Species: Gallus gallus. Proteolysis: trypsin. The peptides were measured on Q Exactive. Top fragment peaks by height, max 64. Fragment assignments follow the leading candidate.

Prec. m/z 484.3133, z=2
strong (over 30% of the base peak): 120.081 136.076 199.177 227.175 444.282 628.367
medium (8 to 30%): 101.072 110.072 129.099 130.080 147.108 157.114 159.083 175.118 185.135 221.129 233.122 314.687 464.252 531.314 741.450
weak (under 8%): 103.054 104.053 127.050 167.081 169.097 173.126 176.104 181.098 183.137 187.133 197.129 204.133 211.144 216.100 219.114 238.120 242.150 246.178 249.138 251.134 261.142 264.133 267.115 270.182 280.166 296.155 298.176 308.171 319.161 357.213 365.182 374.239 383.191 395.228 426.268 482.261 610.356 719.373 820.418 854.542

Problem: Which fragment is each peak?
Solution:
444.282	y4
531.314	y5 +S
628.367	y6 +P
314.687	y6^2
741.450	y7 +L
854.542	y8 +L
227.175	b2 +LL
426.268	y4-H2O
610.356	y6-H2O
211.144	int(LP)
280.166	int(LPS-H2O)
298.176	int(LPS)
383.191	int(PSPT)
395.228	int(LPSP)
482.261	int(PSPTV)

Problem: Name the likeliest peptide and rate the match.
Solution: LLLPSPTVK
Est. probability: 0.99
Other contenders: none

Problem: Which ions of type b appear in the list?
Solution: b2.

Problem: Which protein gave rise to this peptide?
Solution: Cell division cycle and apoptosis regulator protein 1 (CCAR1, A0A8V0ZTK7), residues 1017 to 1025.